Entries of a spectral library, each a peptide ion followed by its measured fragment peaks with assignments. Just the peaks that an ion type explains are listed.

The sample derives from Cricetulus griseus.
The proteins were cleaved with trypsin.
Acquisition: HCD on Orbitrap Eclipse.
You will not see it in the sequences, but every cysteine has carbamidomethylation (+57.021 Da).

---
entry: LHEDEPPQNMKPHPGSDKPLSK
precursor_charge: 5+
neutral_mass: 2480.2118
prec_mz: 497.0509
Mz: [198.1234, 216.1342, 217.0819, 222.6444, 226.1186, 227.0662, 234.1450, 235.1190, 245.0767, 251.1503, 310.1751, 347.2291, 357.1408, 361.1616, 380.1934, 382.1366, 444.2819, 464.7587, 485.2371, 493.6483, 493.8477, 495.2198, 511.1784, 512.6056, 512.9396, 572.3781, 581.8139, 587.6426, 596.2669, 606.2534, 619.9927, 624.2625, 645.8621, 721.3171, 768.4034, 777.3636, 831.4572, 928.5097]
h: [7, 7, 11, 22, 17, 7, 16, 12, 11, 41, 33, 8, 7, 12, 12, 7, 26, 72, 13, 9, 8, 28, 11, 17, 25, 8, 11, 62, 11, 12, 39, 100, 9, 23, 15, 7, 10, 31]
annotation: ["int PQ-CO", "y2-H2O+", "int ED-CO", "y4++", "int PQ", "int ED-H2O", "y2+", "int PH", "int ED", "b2+", "y9+++", "y3+", "int PGSD", "b6++", "b3+", "int HED", "y4+", "y9++", "int PGSDK", "precursor-NH3^5", "precursor-NH3^5 isotope", "b4+", "int HEDE", "y14+++", "y14+++ isotope", "y5+", "y11++", "y16+++", "a5+", "b5-H2O+", "y17+++", "b5+", "y12++", "b6+", "y14++", "b13++", "y8+", "y9+"]
Probability: 0.99

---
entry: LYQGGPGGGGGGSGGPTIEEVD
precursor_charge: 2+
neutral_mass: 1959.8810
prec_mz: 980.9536
Mz: [233.1135, 238.1188, 249.1603, 256.1295, 277.1551, 340.1507, 344.1465, 358.1618, 372.1773, 405.2142, 441.2354, 462.2353, 491.1989, 491.2618, 519.2567, 673.3307, 730.3528, 787.3730, 901.4141, 958.4395, 1045.4708, 1084.4849, 1085.4838, 1102.4965, 1141.5095, 1159.5149, 1256.5571, 1339.6027, 1357.6143, 1442.6483, 1443.6534, 1452.6858, 1470.6959, 1471.7001]
h: [100, 21, 38, 16, 23, 47, 19, 27, 43, 42, 21, 26, 27, 16, 35, 21, 18, 25, 18, 23, 38, 21, 22, 29, 34, 85, 52, 76, 43, 20, 21, 34, 25, 27]
annotation: ["y2+", "int GPT-H2O", "a2+", "int GPT", "b2+", "int EEV-H2O", "y3-H2O+", "int EEV", "int IEE", "b3+", "int PTIE", "b4+", "y4+", "a5+", "b5+", "b7+", "b8+", "b9+", "b11+", "b12+", "b13+", "b14-H2O+", "b14-H2O+ isotope", "b14+", "b15-H2O+", "b15+", "b16+", "b17-H2O+", "b17+", "y17+", "y17+ isotope", "b18-H2O+", "b18+", "b18+ isotope"]
Probability: 0.99

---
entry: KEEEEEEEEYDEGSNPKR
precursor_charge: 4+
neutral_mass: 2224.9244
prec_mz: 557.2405
Mz: [175.1190, 217.0820, 226.1551, 231.0982, 240.1348, 241.0822, 245.0771, 258.1454, 259.0927, 279.0978, 329.6850, 355.8382, 370.1247, 385.2024, 388.1356, 394.2071, 400.2668, 443.2116, 451.7206, 516.2314, 533.2536, 588.7698, 597.7739, 645.2733, 653.2897, 658.3643, 662.2955, 662.7971, 726.8159, 774.3176, 787.4079, 885.3488, 902.4312, 903.3600, 1032.4011]
h: [61, 13, 12, 13, 18, 38, 13, 11, 50, 10, 13, 12, 21, 30, 16, 39, 29, 10, 75, 15, 100, 47, 63, 32, 22, 44, 29, 34, 17, 53, 33, 11, 35, 38, 15]
annotation: ["y1+", "int DE-CO", "int PK", "int EE-CO", "b2-H2O+", "int EE-H2O", "int DE", "b2+", "int EE", "int YD", "y6++", "y9+++", "int EEE-H2O", "y7-H2O++", "int EEE", "y7++", "y3+", "y8-NH3++", "y8++", "b4+", "y9++", "y10-H2O++", "y10++", "b5+", "y11-H2O++", "y6+", "y11++", "y11++ isotope", "y12++", "b6+", "y7+", "b7-H2O+", "y8+", "b7+", "b8+"]
Probability: 0.99

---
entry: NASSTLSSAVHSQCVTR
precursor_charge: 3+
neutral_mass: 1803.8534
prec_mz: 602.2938
Mz: [158.0927, 169.0611, 175.1193, 186.0877, 255.1095, 256.0935, 273.1200, 276.1675, 342.1418, 435.2076, 444.2130, 493.7466, 529.2650, 535.2678, 572.7820, 596.2899, 596.6243, 607.2926, 616.2976, 663.3261, 672.8401, 714.3589, 714.8591, 723.3636, 750.3582, 757.8741, 766.8796, 810.3957, 819.3917, 845.9119, 846.4144, 887.4172, 986.4861, 1057.5221, 1144.5543, 1231.5865]
h: [56, 7, 11, 50, 7, 6, 7, 4, 4, 4, 22, 7, 10, 7, 18, 6, 8, 8, 68, 10, 40, 6, 6, 35, 47, 7, 53, 100, 75, 6, 8, 68, 25, 12, 16, 23]
annotation: ["a2+", "b2-NH3+", "y1+", "b2+", "b3-H2O+", "b3-NH3+", "b3+", "y2+", "b4-H2O+", "y7-H2O++", "y7++", "y8++", "y9++", "y4+", "y10++", "precursor-H2O+++", "precursor-H2O+++ isotope", "y11-H2O++", "y11++", "y5+", "y12++", "y13-H2O++", "y13-H2O++ isotope", "y13++", "y6+", "y14-H2O++", "y14++", "y15++", "b9+", "y16++", "y16++ isotope", "y7+", "y8+", "y9+", "y10+", "y11+"]
Probability: 0.99

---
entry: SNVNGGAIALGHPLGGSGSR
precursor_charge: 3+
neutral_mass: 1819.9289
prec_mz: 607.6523
Mz: [174.0878, 175.1194, 184.0721, 185.0562, 186.1242, 195.0882, 202.0828, 214.1192, 229.0938, 273.1566, 284.1250, 299.1724, 300.1313, 301.1517, 308.1728, 313.1880, 365.6971, 379.2102, 398.1685, 415.1951, 425.2208, 434.2266, 455.1898, 462.7373, 512.2117, 519.2798, 520.2492, 554.7986, 583.2498, 601.9781, 611.3405, 633.3334, 646.8591, 675.3697, 703.8807, 712.3752, 713.3627, 730.3862, 743.3829, 743.8814, 751.8967, 752.3900, 760.9019, 766.3883, 801.9247, 810.4363, 867.4456, 924.4666, 1037.5508, 1108.5880, 1221.6726]
h: [6, 2, 2, 11, 6, 4, 100, 6, 5, 4, 4, 2, 13, 16, 3, 2, 6, 5, 3, 2, 3, 7, 3, 7, 2, 11, 11, 32, 2, 5, 27, 5, 13, 18, 56, 2, 2, 98, 5, 7, 3, 17, 72, 7, 7, 24, 18, 47, 21, 27, 5]
annotation: ["a2+", "y1+", "b2-H2O+", "b2-NH3+", "int NV-CO", "int GH", "b2+", "int NV", "int NGG", "a3+", "b3-NH3+", "int GGAI", "int NGGA", "b3+", "int LGH", "int GAIA", "y8++", "int ALGH", "b4-NH3+", "b4+", "y9-H2O++", "y9++", "b5-NH3+", "y10++", "b6-NH3+", "y11++", "y6+", "y12++", "b7-NH3+", "precursor-NH3+++", "y13++", "y7+", "y14++", "y15++", "y16++", "y8-H2O+", "b8+", "y8+", "b17-NH3++", "b17-NH3++ isotope", "b17++", "y17-NH3++", "y17++", "b9-H2O+", "y18-NH3++", "y18++", "y9+", "y10+", "y11+", "y12+", "y13+"]
Probability: 0.99